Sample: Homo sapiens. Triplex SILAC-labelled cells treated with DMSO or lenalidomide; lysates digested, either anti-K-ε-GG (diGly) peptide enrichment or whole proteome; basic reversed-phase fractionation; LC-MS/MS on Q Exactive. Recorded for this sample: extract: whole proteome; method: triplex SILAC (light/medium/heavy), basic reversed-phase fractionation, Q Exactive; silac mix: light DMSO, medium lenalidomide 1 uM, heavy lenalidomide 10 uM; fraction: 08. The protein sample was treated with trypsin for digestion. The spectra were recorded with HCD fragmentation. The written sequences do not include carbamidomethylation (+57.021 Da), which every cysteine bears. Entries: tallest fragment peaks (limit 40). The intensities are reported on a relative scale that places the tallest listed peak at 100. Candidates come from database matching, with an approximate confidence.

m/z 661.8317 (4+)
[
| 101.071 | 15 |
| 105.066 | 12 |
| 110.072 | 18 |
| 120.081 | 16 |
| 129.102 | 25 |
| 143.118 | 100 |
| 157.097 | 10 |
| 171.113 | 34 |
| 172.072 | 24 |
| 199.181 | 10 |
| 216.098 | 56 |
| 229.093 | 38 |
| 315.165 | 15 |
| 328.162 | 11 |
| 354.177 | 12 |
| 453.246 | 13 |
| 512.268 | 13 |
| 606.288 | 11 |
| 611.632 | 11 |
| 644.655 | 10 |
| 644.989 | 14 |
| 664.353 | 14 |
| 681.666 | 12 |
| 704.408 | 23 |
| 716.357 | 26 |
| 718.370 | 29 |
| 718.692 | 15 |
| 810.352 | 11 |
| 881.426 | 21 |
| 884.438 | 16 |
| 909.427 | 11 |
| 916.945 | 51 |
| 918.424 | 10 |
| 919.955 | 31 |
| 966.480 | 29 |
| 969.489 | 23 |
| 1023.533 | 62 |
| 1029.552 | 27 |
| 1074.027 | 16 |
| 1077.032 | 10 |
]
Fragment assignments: y9+ 1023.533, y9++ 512.268, y15++ 881.426, y16++ 916.945, y16+++ 611.632, y17++ 966.480, y17+++ 644.655, y19++ 1074.027, y19+++ 716.357, b2+ 171.113, a2+ 143.118, GV-CO internal 129.102, GV internal 157.097, NG internal 172.072, SQ internal 216.098, NGG internal 229.093, VSQ internal 315.165, NGGV internal 328.162, imm Q 101.071, imm H 110.072, y17+++ isotope 644.989
Hits:
#1 GLNGGVSQVANEMNHLPAHSQSLQR | highly likely
Modifications: none
Intensity explained: 66%
Cleavages seen: 6 of 24
Taxon: Homo sapiens
Observed mass: 2643.298 Da
Order not fixed by the main ion series: G1-L2, N3-V6, S7-Q8, N11-L16, P17-R25